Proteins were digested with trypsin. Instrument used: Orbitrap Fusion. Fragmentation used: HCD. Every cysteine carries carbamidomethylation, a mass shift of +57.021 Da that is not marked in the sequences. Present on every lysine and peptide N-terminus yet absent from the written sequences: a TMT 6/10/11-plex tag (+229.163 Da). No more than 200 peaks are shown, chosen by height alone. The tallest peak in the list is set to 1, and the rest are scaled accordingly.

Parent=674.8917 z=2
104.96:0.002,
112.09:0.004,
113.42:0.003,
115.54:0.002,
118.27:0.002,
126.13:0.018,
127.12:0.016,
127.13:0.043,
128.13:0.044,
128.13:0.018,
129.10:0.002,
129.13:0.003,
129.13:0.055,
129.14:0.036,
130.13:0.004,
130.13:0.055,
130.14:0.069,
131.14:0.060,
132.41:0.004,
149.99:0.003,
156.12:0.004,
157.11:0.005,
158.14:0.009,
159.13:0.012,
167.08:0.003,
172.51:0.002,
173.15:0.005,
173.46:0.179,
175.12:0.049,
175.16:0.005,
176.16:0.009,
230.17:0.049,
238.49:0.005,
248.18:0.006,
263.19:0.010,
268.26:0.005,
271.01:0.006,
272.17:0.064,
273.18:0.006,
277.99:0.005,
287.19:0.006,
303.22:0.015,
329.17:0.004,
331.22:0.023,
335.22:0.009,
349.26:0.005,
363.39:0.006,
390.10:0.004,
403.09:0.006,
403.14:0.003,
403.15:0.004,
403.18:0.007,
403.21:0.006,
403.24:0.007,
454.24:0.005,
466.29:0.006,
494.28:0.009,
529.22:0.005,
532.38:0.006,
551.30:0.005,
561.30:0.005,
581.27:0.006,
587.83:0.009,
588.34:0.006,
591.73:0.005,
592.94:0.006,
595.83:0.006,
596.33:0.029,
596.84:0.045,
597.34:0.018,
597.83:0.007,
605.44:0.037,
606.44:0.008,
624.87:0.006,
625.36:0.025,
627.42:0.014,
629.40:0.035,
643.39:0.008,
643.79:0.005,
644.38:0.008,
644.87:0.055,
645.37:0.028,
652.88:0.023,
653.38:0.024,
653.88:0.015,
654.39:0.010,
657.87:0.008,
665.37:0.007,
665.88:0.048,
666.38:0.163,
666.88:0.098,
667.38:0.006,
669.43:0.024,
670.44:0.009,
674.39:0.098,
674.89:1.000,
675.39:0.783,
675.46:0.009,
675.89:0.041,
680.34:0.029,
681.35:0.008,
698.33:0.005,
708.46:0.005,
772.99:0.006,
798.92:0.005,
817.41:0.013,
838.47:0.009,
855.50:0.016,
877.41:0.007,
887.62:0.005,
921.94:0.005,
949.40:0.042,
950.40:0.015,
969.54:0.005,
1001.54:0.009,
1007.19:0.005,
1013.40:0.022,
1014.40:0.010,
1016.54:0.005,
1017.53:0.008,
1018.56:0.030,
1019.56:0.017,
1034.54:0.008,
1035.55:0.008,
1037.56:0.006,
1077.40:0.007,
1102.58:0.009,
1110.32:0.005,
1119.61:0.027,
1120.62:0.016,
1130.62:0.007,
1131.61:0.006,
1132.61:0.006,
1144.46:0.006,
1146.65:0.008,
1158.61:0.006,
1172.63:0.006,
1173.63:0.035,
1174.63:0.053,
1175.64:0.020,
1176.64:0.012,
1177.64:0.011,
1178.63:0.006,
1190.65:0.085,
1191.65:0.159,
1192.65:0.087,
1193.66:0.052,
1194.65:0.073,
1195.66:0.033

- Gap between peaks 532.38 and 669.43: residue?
  Subtraction gives 137.05, which matches the residue mass of histidine (H) (137.06).

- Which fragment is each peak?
  y1 +R 175.12
y2 +K 532.38
y3 +H 669.43
y5 +GE 855.50
y6 +Y 1018.56
b1 +T 331.22
b2 +Y 494.28
b3 +G 551.30
b4 +E 680.34
b5 +H 817.41
b6++ +K 587.83
y1-H2O 157.11
y5-NH3 838.47
y6-NH3 1001.54
a1 303.22
a2 466.29
precursor-H2O++ 665.88
precursor-NH3++ 666.38
precursor++ 674.89
immonium R-NH3 112.09
intact tag 230.17
tag reporter 126.13
tag reporter 127.12
tag reporter 127.13
tag reporter 128.13
tag reporter 128.13
tag reporter 129.13
tag reporter 129.13
tag reporter 129.14
tag reporter 130.13
tag reporter 130.13
tag reporter 130.14
tag reporter 131.14
precursor-NH3++ isotope 666.88
precursor-NH3++ 2nd isotope 667.38
y3 isotope 670.44
precursor++ isotope 675.39
precursor++ 2nd isotope 675.89
b4 isotope 681.35

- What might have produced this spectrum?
  1. TYGEHKR	near certain, 99%